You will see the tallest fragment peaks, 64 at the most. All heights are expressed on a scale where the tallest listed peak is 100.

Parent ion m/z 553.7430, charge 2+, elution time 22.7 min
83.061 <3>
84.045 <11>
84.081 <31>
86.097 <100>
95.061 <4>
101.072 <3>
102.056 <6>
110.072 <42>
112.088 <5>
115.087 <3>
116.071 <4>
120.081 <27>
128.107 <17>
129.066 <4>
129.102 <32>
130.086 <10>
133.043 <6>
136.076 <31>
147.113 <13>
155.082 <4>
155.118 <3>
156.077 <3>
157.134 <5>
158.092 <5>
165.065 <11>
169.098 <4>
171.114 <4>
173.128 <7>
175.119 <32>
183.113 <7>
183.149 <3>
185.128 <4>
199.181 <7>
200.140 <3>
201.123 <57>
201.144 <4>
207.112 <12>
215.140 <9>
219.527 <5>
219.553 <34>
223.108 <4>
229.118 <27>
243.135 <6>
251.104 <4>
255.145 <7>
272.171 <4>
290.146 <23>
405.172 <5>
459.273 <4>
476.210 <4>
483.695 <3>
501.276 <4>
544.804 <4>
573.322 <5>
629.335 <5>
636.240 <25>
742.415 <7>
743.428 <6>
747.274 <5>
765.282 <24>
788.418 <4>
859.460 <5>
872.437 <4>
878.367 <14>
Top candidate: DLLEC(cam)ADDR
Certainty: very strong
Formula: C43H71N13O19S | Calculated monoisotopic mass: 1105.4710 Da | Bond coverage: 7 of 8 | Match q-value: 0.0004 | Order not fixed by the main ion series: D1-L2
Labelled peaks: 175.119 y1, 290.146 y2, 405.172 y3, 476.210 y4, 636.240 y5, 765.282 y6, 878.367 y7, 229.118 b2, 158.092 y1-NH3, 747.274 y6-H2O, 201.123 a2, 215.140 int LE-CO, 243.135 int LE, 84.045 imm(E-H2O), 86.097 imm(L/I), 102.056 imm(E), 112.088 imm(R-NH3), 133.043 imm(C(cam))

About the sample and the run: The analysed material came from Plasmodium falciparum 3D7. Saponin-isolated parasites lysed in NP-40 buffer, anti-HA immunoprecipitation with protein A/G beads, SDS elution, in-gel stacking, trypsin digestion; LC-MS/MS on Q Exactive HF with HCD fragmentation. Conditions of this sample: material: asexual blood-stage parasites (saponin-isolated); extract: anti-HA immunoprecipitate. Enzymatic digestion was performed using trypsin. Instrument: Q Exactive HF, HCD.